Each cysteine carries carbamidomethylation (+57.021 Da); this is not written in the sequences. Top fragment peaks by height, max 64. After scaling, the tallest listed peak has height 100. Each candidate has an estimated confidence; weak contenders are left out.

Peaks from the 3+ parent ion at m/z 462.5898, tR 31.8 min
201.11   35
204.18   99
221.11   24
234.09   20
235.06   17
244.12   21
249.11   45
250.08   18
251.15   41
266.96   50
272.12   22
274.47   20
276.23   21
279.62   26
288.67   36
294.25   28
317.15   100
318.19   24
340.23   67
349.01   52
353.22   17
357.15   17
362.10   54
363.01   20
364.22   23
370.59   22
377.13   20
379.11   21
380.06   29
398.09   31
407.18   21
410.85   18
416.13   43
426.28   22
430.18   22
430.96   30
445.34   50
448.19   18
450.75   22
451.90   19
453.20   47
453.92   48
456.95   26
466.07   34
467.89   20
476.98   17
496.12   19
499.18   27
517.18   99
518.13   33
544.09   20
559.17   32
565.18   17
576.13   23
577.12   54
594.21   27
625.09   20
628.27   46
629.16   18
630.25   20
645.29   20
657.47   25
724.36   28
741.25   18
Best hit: QLHSQFQTVLGK
How sure: confident
Mods: none | Calculated monoisotopic mass: 1384.7463 Da | Mass error: +0.9 ppm | Protein: Exodeoxyribonuclease 7 large subunit (xseA, P54521) | Location: 380-391 | Stretches of unproven order: Q1-H3, L10-K12
Peak identities:
- 317.15: y3
- 517.18: y5
- 362.10: b3-NH3 or b6-H2O²⁺
- 416.13: y4
- 466.07: b4
- 518.13: y5 M+1
- 594.21: b5
- 499.18: y5-H2O
- 576.13: b5-H2O
- 379.11: b3
- 645.29: y6
- 741.25: b6

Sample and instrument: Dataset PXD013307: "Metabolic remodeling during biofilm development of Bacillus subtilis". The analysed material came from Bacillus subtilis subsp. subtilis NCIB 3610 = ATCC 6051 = DSM 10. Experimental condition: strain: NCIB 3610; material: pellicle biofilm cells; time: 28 h. The proteins underwent trypsin digestion. Note that fragmentation was by HCD. Low-resolution MS/MS; allow 0.5 m/z on fragment masses.